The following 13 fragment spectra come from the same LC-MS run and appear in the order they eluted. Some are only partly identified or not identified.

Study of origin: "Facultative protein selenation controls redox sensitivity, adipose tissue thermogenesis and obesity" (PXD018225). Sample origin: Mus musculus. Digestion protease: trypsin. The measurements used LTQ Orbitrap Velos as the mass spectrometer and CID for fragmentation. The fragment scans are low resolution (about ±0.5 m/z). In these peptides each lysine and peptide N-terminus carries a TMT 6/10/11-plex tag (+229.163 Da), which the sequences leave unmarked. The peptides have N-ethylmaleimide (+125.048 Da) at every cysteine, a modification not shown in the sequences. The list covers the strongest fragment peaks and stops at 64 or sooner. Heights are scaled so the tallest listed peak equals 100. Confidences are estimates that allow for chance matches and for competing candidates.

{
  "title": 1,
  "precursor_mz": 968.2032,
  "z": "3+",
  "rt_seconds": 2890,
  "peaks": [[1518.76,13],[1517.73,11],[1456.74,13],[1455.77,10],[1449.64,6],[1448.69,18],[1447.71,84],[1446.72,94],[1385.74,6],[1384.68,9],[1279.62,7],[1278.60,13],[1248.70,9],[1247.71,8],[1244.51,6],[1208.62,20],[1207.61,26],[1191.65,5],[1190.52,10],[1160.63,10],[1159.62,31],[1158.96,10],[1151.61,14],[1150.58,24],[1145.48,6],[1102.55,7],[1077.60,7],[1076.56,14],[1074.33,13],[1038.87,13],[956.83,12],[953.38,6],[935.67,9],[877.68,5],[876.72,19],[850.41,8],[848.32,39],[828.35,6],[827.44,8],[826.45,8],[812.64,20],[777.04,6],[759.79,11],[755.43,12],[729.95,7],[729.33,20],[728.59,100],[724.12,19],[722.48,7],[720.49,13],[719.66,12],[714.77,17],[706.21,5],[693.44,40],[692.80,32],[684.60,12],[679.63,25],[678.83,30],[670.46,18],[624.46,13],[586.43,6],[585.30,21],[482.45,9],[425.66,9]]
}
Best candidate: GQHGIQLLNGHAPAAGPNLAGLPQANR at M+1
Chance of being right: 95%
Alternatives: nothing close
Matched intensity: 69%; Stretches of unproven order: G1-I5, N9-G10, P17-L19, P23-R27
Matched peaks: b6(2+) 425.66, b7(2+) 482.45, y5 585.30, y5 M+1 586.43, b10(2+) 624.46, b11(2+) or b19(3+) 692.80, b5 722.48, y15(2+) 724.12, b12(2+) 728.59, y7 755.43, b13(2+) 777.04, b14(2+) 812.64, y8 826.45, b15(2+) or b24(3+) 848.32, b6 850.41, b16(2+) 876.72, b19(2+) 1038.87, b20(2+) 1074.33, b8 1076.56, b8 M+1 1077.60, b21(2+) 1102.55, y11 1150.58, y11 M+1 1151.61, b22(2+) 1159.62, b9 or y12-NH3 1190.52, y12 1207.61, y12 M+1 1208.62, b10 1247.71, y13 1278.60, y13 M+1 1279.62, b11 1384.68, b11 M+1 1385.74, y15 1446.72, y15 M+1 1447.71, b12 1455.77, y16 1517.73, y16 M+1 1518.76

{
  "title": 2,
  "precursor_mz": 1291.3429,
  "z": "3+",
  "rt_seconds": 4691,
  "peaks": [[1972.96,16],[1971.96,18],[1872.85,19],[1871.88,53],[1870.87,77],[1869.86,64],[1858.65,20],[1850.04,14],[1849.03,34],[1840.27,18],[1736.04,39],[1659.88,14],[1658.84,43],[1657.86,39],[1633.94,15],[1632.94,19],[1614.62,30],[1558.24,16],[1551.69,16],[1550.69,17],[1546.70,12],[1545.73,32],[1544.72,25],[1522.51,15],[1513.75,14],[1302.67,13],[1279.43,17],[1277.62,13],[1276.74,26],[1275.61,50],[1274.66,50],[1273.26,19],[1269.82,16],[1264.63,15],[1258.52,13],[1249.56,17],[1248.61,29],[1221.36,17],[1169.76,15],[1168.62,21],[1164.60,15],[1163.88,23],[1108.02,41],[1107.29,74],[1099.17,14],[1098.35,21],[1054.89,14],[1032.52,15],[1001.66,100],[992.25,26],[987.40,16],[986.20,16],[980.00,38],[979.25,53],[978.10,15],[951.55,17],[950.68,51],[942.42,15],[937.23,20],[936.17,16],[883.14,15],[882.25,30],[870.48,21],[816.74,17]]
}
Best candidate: KAVLASMDNEN[Deamidated]MHTPDIGGQGTTSQAIQDIIR at M+1
Chance of being right: 50%
Alternatives: KAVLASMDN[Deamidated]ENMHTPDIGGQGTTSQAIQDIIR at M+1 (25%); KAVLASMDNENMHTPDIGGQ[Deamidated]GTTSQAIQDIIR at M+1 (5%)
Matched peaks (best match): b4 870.48, y19(2+) 986.20, b14(2+) 1001.66, y20(2+) 1054.89, b16(2+) 1107.29, b17(2+) 1163.88, y22-H2O(2+) 1168.62, b19(2+) 1221.36, b8 1274.66, b8 M+1 1275.61, y12 1302.67, b25(2+) 1522.51, y15 1544.72, b27(2+) 1614.62, y16 1657.86, y16 M+1 1658.84, b29(2+) 1736.04, b31(2+) 1849.03, y18 1869.86, y18 M+1 1870.87

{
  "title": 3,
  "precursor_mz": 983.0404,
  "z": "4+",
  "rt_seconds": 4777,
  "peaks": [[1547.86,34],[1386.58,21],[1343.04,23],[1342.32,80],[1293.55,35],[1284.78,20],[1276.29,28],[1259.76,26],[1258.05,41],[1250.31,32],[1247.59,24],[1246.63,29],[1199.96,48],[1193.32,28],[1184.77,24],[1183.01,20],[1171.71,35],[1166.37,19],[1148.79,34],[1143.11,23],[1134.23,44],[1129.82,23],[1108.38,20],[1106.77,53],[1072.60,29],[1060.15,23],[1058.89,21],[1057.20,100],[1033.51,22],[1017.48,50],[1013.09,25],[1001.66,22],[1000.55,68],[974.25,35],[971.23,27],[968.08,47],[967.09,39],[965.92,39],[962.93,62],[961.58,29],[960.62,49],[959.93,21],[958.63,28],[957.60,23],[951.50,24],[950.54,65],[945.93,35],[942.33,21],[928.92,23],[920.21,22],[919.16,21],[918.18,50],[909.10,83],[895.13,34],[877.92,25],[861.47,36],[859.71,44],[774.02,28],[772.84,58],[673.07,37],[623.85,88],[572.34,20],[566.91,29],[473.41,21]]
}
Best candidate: KTFPTVNPSTGEVICQVAEGNKEDVD[Dehydrated]K
Chance of being right: 85%
Alternatives: nothing close
Matched intensity: 40%; Stretches of unproven order: K1-F3, P4-T5, P8-S9, G11-E12, C15-V17, A18-D24, D26-K27
Matched peaks: y2 473.41, b6(2+) 566.91, y3 572.34, b7(2+) 623.85, b12(2+) 859.71, y20(3+) 895.13, b13(2+) 909.10, b14(2+) 965.92, y13(2+) 1000.55, b5 1033.51, y14(2+) 1057.20, y15(2+) 1106.77, b17(2+) 1193.32, y17(2+) 1199.96, b7 1246.63, b7 M+1 1247.59, y18(2+) 1250.31, y19(2+) or b19(2+) 1293.55, y20(2+) 1342.32, y24(2+) 1547.86

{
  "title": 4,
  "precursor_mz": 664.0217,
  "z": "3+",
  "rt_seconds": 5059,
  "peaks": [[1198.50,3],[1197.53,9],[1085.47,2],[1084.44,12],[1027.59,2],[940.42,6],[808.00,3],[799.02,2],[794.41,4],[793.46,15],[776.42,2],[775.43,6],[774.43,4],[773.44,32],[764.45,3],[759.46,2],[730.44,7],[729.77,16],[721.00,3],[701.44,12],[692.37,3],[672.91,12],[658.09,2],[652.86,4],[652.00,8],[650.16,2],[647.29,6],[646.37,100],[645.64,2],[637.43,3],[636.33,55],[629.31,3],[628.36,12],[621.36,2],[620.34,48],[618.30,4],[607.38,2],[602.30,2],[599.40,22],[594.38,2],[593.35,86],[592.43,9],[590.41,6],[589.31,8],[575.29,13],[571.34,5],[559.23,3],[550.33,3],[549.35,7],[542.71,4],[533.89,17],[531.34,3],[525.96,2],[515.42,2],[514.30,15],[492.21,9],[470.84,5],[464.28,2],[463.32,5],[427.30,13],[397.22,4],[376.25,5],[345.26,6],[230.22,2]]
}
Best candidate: no reliable match

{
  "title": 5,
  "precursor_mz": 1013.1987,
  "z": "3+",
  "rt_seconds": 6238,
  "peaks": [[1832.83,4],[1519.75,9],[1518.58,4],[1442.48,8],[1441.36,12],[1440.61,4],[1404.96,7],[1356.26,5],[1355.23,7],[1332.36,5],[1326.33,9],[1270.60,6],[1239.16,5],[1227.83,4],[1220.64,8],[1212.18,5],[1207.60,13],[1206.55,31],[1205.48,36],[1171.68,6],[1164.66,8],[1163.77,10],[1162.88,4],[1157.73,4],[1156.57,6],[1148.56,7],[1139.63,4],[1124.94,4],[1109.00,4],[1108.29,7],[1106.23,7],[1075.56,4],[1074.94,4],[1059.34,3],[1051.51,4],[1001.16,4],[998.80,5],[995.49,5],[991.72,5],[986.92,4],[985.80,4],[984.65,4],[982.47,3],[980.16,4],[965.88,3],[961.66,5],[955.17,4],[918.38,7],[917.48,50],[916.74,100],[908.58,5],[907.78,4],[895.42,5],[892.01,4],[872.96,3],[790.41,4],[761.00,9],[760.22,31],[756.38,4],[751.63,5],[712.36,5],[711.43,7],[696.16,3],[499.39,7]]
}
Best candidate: VGLVQYN[Deamidated]SDPTDEFFLRDFSTK
Chance of being right: 45%
Alternatives: nothing close
Matched peaks: b3 499.39, y4 711.43, b12(2+) or y10(2+) 760.22, y13(2+) 916.74, y6 982.47, y16(2+) 1074.94, y17(2+) 1156.57, b18(2+) 1163.77, y18(2+) 1220.64, y20(2+) 1326.33, y21(2+) 1355.23, b12 1519.75

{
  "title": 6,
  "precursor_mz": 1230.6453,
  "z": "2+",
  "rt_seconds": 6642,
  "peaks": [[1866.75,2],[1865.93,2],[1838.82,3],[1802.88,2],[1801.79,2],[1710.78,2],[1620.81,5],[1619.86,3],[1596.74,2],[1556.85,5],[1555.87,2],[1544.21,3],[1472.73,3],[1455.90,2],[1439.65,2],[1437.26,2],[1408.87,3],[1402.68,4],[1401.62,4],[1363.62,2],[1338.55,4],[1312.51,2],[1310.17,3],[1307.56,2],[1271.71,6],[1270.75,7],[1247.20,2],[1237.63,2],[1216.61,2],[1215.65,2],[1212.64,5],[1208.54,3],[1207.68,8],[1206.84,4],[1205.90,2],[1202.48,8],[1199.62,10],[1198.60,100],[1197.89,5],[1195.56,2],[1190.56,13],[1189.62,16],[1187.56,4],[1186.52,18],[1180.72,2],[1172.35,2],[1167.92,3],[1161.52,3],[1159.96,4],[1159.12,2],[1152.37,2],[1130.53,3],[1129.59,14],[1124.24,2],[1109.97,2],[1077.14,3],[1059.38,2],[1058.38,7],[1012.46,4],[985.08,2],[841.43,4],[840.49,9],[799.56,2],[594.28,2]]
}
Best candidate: HNIMDFAMPYFIQVM[Oxidation]K at M+1
Chance of being right: 85%
Alternatives: nothing close
Matched intensity: 19%; Stretches of unproven order: H1-I3, M4-D5, A7-M8, P9-F11, I12-K16
Matched peaks: b3 594.28, b5 840.49, b5 M+1 841.43, b8 1189.62, b8 M+1 1190.56, y8 1270.75, y8 M+1 1271.71, y10 1472.73, b11 1596.74, y11 1619.86

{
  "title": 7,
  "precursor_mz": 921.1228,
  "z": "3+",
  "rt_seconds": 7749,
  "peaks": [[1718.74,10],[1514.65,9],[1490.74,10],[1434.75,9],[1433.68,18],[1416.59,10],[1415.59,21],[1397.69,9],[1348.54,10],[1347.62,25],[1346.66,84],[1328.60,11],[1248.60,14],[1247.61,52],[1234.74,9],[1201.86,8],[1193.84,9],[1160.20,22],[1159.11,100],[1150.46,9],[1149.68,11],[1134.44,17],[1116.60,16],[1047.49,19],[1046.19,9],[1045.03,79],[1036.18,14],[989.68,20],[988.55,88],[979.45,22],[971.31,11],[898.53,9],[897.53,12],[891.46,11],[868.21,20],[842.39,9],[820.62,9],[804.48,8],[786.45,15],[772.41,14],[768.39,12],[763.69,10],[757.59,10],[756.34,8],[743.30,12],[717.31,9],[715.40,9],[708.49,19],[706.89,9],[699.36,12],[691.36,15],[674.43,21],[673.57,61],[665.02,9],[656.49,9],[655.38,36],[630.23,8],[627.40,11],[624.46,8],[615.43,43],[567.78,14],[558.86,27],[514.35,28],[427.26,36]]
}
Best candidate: unknown

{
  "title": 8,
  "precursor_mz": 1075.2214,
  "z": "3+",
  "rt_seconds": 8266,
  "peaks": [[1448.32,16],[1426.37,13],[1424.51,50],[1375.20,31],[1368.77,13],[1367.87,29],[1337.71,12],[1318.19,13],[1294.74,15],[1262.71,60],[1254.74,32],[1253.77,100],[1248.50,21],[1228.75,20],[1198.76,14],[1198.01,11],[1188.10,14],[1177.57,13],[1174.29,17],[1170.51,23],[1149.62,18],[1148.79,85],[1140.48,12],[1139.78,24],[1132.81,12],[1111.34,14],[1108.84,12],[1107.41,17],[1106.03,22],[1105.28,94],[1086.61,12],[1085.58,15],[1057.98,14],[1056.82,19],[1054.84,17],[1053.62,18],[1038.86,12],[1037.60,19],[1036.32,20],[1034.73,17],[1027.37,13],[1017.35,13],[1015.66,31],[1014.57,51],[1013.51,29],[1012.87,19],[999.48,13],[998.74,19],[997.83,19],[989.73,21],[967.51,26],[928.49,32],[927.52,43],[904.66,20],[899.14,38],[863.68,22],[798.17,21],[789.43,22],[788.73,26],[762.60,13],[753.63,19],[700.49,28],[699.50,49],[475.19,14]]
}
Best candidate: HVVQEEEDVQTAMACLASCPLLK at M+1
Chance of being right: 99%
Alternatives: nothing close
Matched intensity: 53%; Stretches of unproven order: H1-V9, Q10-T11, P20-L21
Matched peaks: y4 699.50, y4 M+1 700.49, b11(2+) 762.60, b12(2+) 798.17, b13(2+) 863.68, b14(2+) 899.14, y5 927.52, y5 M+1 928.49, b15(2+) 1012.87, y6 1014.57, y6 M+1 1015.66, y7 1085.58, y7 M+1 1086.61, b17(2+) 1105.28, b18(2+) 1148.79, b8-H2O 1177.57, y8 1198.76, b19-H2O(2+) 1253.77, b19(2+) 1262.71, b9 1294.74, b21(2+) 1367.87, b22(2+) 1424.51

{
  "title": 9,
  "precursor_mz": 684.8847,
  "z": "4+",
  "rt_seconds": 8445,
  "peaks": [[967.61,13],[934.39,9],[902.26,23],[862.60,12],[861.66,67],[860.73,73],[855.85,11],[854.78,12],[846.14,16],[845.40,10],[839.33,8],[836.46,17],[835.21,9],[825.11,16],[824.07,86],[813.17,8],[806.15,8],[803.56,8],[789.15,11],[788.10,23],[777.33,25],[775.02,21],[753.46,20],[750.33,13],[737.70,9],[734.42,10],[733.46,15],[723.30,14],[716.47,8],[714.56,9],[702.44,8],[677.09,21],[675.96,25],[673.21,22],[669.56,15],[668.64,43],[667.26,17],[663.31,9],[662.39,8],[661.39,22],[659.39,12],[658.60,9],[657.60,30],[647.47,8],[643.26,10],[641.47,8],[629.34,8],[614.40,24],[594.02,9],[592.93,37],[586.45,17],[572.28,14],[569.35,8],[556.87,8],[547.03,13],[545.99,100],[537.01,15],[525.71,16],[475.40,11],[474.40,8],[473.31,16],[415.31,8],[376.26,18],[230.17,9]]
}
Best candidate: ANPGFSMLDFLSDKPFIK and a sodium ion in place of a proton (+21.982 Da), position not fixed by the fragments
Chance of being right: 90%
Alternatives: nothing close
Matched peaks: y1 376.26, b2 415.31, y5(2+) 545.99, b4 569.35, b5 or y4-NH3 716.47, y4 733.46, y9(2+) 788.10, b6 803.56, y17(3+) 813.17, b13(2+) 824.07, y10(2+) 845.40, y11(2+) 902.26, b7 934.39, y12(2+) 967.61

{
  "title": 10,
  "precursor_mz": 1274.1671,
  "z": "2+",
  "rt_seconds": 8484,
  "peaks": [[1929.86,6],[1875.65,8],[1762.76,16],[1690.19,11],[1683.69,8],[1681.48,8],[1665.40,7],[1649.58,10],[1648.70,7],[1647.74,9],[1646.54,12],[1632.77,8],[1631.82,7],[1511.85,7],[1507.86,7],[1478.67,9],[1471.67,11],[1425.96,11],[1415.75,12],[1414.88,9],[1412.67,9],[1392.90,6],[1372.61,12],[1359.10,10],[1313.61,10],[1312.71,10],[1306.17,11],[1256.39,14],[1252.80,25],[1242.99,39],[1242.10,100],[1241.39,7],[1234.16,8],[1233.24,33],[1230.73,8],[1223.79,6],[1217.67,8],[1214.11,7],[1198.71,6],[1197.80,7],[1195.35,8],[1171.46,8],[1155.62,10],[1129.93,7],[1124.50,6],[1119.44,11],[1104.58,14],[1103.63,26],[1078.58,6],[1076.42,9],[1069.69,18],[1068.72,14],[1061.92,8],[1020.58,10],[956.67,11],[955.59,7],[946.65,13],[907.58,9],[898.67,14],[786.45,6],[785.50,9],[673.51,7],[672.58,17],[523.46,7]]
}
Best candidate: LLTDILGIEDYNGDM[Oxidation]DFK at M+1
Chance of being right: 90%
Alternatives: nothing close
Matched intensity: 18%; Stretches of unproven order: L1-D4, Y11-D16, F17-K18
Matched peaks: y2 523.46, b4 672.58, b4 M+1 673.51, y4 or b5 785.50, b6 898.67, b7 955.59, b8 1068.72, b9 1197.80, b9 M+1 1198.71, y8-NH3 1217.67, b10 1312.71, b10 M+1 1313.61, y10 1478.67, y12-NH3 1631.82, y12-NH3 M+1 1632.77

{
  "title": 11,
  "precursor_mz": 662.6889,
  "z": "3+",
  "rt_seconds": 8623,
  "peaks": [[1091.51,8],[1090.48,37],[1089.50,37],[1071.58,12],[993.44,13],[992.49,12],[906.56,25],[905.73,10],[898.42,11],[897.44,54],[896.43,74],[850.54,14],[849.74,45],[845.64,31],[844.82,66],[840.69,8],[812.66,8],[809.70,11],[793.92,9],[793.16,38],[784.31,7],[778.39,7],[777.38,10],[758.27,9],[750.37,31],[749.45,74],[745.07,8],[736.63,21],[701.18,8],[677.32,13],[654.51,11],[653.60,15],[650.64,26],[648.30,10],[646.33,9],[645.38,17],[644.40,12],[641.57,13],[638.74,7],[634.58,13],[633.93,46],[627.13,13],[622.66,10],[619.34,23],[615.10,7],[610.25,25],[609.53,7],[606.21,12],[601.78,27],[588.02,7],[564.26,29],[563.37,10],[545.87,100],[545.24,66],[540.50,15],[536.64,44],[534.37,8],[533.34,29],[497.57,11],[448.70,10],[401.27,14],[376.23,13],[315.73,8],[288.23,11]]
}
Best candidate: FGVTDFPSCYLLLR at M+1
Chance of being right: 99%
Alternatives: nothing close
Matched intensity: 41%; Stretches of unproven order: F1-V3, T4-D5, S8-C9, L13-R14
Matched peaks: y2 288.23, y3 401.27, b7(2+) 497.57, b3 533.34, b3 M+1 534.37, y8(2+) 545.24, y5 677.32, b10(2+) 736.63, b5 749.45, b5 M+1 750.37, b11(2+) 793.16, b12(2+) 849.74, b6 896.43, b6 M+1 897.44, y7 992.49, b7 993.44, y8-H2O 1071.58, y8 1089.50

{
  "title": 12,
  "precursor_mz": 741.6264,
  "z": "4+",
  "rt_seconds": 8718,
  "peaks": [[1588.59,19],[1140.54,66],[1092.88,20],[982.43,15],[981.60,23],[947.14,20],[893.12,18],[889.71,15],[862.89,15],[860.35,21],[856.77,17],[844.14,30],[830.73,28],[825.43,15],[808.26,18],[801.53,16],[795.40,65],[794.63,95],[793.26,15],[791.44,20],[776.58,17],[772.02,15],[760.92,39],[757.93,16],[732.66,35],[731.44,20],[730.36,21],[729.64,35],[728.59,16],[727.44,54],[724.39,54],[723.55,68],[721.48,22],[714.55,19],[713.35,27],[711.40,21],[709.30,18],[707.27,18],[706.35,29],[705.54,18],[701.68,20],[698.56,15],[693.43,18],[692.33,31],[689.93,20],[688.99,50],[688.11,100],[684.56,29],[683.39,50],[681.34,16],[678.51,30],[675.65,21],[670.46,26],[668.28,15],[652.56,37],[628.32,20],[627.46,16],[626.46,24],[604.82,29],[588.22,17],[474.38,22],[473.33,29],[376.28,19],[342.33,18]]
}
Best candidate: ECMCEVEGQVPCPGLVPLPK at M+2
Chance of being right: 80%
Alternatives: nothing close
Matched peaks: y4(2+) 342.33, y1 376.28, y2 473.33, b7(2+) 652.56, y4 683.39, y4 M+1 684.56, y10(2+) 688.11, b10(2+) 794.63, y12(2+) 801.53

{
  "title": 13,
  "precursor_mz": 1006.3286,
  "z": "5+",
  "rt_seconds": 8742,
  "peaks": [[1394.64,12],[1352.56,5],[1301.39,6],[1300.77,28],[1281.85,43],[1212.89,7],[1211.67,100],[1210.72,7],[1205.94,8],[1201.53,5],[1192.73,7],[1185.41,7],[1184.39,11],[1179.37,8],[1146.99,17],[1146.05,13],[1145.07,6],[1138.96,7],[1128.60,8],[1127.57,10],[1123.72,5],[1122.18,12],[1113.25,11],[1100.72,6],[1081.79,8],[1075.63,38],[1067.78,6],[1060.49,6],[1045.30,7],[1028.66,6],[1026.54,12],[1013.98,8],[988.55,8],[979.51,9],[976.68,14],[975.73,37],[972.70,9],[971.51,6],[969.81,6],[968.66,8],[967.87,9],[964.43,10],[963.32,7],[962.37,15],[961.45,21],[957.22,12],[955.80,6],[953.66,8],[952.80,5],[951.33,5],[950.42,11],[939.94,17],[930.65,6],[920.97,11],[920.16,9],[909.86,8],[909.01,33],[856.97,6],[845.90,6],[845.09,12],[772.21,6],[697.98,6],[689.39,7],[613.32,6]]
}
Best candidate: GYYEQTGVGPLPVVLFNGMPFEKEQLDPDELETITM[Oxidation]HK at M+2
Chance of being right: 45%
Alternatives: GYYEQTGVGPLPVVLFNGM[Oxidation]PFEKEQLDPDELETITMHK at M+2 (25%)
The fragments leave the site open.
Matched peaks (best match): b3 613.32, b6 971.51, y6 975.73, y6 M+1 976.68, y22(3+) 1026.54, b7 1028.66, y23(3+) 1075.63, y24(3+) 1113.25, b8 1127.57, b8 M+1 1128.60, y25(3+) 1146.05, y27(3+) 1211.67, b11 1394.64